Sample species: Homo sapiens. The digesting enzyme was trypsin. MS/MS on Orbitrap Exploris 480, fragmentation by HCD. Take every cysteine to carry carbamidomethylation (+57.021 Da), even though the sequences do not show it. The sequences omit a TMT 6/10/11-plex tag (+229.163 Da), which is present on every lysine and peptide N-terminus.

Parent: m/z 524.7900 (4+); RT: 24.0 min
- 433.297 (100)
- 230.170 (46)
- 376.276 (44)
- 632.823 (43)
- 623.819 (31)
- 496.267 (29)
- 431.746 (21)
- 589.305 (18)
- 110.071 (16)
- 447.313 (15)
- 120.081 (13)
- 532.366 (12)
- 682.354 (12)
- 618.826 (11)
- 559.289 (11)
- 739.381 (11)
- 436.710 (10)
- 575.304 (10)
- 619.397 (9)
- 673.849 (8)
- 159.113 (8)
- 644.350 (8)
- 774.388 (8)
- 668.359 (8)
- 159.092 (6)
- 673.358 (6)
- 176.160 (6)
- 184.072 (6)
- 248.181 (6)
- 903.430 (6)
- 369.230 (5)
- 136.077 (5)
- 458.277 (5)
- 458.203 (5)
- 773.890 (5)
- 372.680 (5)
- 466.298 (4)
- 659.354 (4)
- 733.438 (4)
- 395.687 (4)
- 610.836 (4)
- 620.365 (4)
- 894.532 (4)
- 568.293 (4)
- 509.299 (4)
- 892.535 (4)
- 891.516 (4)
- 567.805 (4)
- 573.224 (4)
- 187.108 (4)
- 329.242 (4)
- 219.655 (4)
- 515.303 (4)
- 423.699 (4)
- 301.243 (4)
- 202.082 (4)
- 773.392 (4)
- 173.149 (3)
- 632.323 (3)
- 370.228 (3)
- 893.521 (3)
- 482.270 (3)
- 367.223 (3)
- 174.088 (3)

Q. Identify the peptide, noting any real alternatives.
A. KCDEWSVNSVGK
Match confidence: near certain, 99%
Alternative assignments: none found

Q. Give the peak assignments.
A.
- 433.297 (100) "y2"
- 230.170 (46) "cleaved tag"
- 376.276 (44) "y1"
- 632.823 (43) "b6 2+"
- 623.819 (31) "b6-H2O 2+"
- 496.267 (29) "b4 2+"
- 431.746 (21) "b3 2+"
- 589.305 (18) "b5 2+"
- 110.071 (16) "n/a"
- 447.313 (15) "n/a"
- 120.081 (13) "n/a"
- 532.366 (12) "y3"
- 682.354 (12) "b7 2+"
- 618.826 (11) "n/a"
- 559.289 (11) "n/a"
- 739.381 (11) "b8 2+"
- 436.710 (10) "n/a"
- 575.304 (10) "n/a"
- 619.397 (9) "y4"
- 673.849 (8) "b7-NH3 2+"
- 159.113 (8) "internal SV-CO"
- 644.350 (8) "n/a"
- 774.388 (8) "b9-NH3 2+"
- 668.359 (8) "n/a"
- 159.092 (6) "immonium W"
- 673.358 (6) "b7-H2O 2+"
- 176.160 (6) "n/a"
- 184.072 (6) "internal NS-H2O"
- 248.181 (6) "n/a"
- 903.430 (6) "n/a"
- 369.230 (5) "n/a"
- 136.077 (5) "n/a"
- 458.277 (5) "n/a"
- 458.203 (5) "n/a"
- 773.890 (5) "b9-H2O 2+"
- 372.680 (5) "n/a"
- 466.298 (4) "n/a"
- 659.354 (4) "n/a"
- 733.438 (4) "y5"
- 395.687 (4) "n/a"
- 610.836 (4) "n/a"
- 620.365 (4) "n/a"
- 894.532 (4) "n/a"
- 568.293 (4) "n/a"
- 509.299 (4) "n/a"
- 892.535 (4) "n/a"
- 891.516 (4) "n/a"
- 567.805 (4) "n/a"
- 573.224 (4) "n/a"
- 187.108 (4) "internal SV"
- 329.242 (4) "n/a"
- 219.655 (4) "n/a"
- 515.303 (4) "n/a"
- 423.699 (4) "n/a"
- 301.243 (4) "n/a"
- 202.082 (4) "internal NS"
- 773.392 (4) "n/a"
- 173.149 (3) "n/a"
- 632.323 (3) "n/a"
- 370.228 (3) "n/a"
- 893.521 (3) "n/a"
- 482.270 (3) "n/a"
- 367.223 (3) "y5 2+"
- 174.088 (3) "internal NS-CO"